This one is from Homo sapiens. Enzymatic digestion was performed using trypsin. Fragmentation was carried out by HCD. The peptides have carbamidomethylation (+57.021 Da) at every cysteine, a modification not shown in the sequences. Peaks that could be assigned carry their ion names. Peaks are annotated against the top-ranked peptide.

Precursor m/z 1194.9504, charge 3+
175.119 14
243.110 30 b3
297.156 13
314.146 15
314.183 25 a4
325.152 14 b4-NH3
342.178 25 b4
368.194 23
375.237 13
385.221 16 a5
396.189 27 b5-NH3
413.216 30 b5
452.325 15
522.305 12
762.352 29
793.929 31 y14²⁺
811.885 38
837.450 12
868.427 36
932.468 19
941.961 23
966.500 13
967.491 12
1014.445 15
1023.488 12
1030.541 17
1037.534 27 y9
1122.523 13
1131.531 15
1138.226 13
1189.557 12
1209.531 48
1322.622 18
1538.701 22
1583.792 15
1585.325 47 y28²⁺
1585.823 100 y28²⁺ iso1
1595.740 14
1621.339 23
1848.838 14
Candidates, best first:
1. AGNVAPGTFTLYLHPVDNQPPEILNTGFTIQEK selected as M+1 - 55%
Neutral mass: 3581.829 Da (M+1 peak)